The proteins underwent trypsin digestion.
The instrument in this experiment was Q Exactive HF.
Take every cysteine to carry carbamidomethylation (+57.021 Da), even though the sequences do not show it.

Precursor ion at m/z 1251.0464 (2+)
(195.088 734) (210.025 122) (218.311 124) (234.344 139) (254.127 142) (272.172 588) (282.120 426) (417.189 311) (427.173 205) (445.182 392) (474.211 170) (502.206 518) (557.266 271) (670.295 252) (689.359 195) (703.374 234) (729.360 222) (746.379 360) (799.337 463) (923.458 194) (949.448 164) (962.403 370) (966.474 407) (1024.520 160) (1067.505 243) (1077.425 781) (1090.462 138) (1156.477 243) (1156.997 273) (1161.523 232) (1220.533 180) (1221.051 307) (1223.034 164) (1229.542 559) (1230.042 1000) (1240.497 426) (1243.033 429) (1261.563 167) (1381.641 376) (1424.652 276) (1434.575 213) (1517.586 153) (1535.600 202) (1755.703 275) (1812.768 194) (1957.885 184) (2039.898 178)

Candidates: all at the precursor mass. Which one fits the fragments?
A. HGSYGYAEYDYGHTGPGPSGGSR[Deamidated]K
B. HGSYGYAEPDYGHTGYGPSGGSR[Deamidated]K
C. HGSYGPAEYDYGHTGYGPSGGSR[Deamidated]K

Candidate C.

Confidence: strong, 90%
Assignments: 1077.425 -> b10, 195.088 -> b2, 502.206 -> b5, 799.337 -> b8, 282.120 -> b3, 1240.497 -> b11, 966.474 -> y10, 445.182 -> b4, 962.403 -> b9, 746.379 -> y8, 417.189 -> a4, 1424.652 -> y14, 1755.703 -> b16, 670.295 -> b7, 1067.505 -> y11, 729.360 -> y8-NH3, 1434.575 -> b13, 427.173 -> b4-H2O, 1535.600 -> b14, 689.359 -> y7, 2039.898 -> y20-NH3, 474.211 -> a5, 949.448 -> y10-NH3, 254.127 -> a3